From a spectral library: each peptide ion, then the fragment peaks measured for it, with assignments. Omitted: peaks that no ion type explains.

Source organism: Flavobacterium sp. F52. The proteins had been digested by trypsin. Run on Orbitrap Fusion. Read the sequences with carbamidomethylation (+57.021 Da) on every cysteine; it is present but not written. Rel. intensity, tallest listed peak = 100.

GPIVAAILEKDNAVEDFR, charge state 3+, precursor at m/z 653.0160
```
795.908/100 (y14(2+))
845.441/92 (y15(2+))
760.389/56 (y13(2+))
724.869/36 (y12(2+))
668.330/31 (y11(2+))
901.980/31 (y16(2+))
322.186/23 (y2)
339.238/20 (a4)
566.258/16 (y4)
965.428/15 (y8)
665.325/14 (y5)
438.272/13 (b5)
850.404/12 (y7)
611.783/12 (y10(2+))
547.767/11 (y9(2+)+i)
367.234/10 (b4)
509.306/9 (b6)
547.270/9 (y9(2+))
622.391/8 (b7)
410.275/8 (a5)
787.396/8 (y14-NH3(2+))
268.166/7 (b3)
647.340/7 (precursor-NH3(3+))
1093.527/7 (y9)
256.166/5 (AAI internal)
836.935/5 (y15-NH3(2+))
240.173/5 (a3)
1222.563/4 (y10)
634.005/3 (y17(3+))
751.384/3 (y13-H2O(2+))
481.309/3 (a6)
1335.667/3 (y11)
687.883/3 (b14-NH3(2+))
310.213/2 (PIV internal)
```
Reliability: confident, 99%